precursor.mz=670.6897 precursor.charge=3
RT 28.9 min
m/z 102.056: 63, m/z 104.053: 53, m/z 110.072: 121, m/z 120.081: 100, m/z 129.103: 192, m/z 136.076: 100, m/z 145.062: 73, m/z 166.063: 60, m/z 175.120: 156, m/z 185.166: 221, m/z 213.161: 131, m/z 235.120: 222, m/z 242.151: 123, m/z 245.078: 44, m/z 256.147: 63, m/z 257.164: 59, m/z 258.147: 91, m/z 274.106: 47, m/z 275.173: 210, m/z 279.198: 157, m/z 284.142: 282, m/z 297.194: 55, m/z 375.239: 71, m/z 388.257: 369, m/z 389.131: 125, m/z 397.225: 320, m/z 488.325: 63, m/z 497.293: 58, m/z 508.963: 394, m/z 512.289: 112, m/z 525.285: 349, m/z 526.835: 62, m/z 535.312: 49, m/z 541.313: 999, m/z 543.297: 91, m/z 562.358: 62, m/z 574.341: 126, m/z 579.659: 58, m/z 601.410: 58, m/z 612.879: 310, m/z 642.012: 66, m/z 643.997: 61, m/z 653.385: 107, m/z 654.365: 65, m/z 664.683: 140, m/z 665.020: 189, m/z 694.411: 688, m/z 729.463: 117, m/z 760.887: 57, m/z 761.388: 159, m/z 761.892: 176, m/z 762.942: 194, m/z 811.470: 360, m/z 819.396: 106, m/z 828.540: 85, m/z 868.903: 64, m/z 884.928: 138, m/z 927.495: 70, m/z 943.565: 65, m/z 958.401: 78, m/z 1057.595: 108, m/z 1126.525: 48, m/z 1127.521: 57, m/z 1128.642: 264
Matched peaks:
* 694.41 = y12 2+
* 811.47 = y14 2+
* 612.88 = y11 2+
* 762.94 = y13 2+
* 665.02 = precursor-NH3 3+
* 279.20 = y4 2+
* 175.12 = y1
* 664.68 = precursor-H2O 3+
* 389.13 = b4
* 110.07 = immonium H
* 136.08 = immonium Y
* 958.40 = b9
* 145.06 = b2
* 102.06 = immonium E
* 526.84 = y9 2+
* 562.36 = y10 2+
* 579.66 = y15 3+
* 274.11 = b3
Possible sequences:
  SGEDPHYTAPVLADIIRR: 0.99
Modified residues: none | Elemental formula: C88H140N26O28 | Theoretical neutral mass: 2009.0330 Da | Mass error: +7.1 ppm | Intensity explained: 31% | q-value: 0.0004 | Protein: Iron-only hydrogenase maturation protein HydE (SAMN02745219_01260, A0A1M6ENJ0) | Location: 110-127 | Measured neutral mass: 2009.047 Da | Termini: one end was not made by the enzyme | Stretches of unproven order: S1-G2, P10-D14, I15-R17

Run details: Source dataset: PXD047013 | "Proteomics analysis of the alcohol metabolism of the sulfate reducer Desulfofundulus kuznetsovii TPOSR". Taxonomy: Desulfofundulus sp. TPOSR. The digestion used trypsin. Spectra were recorded on Orbitrap Exploris 480 using HCD fragmentation.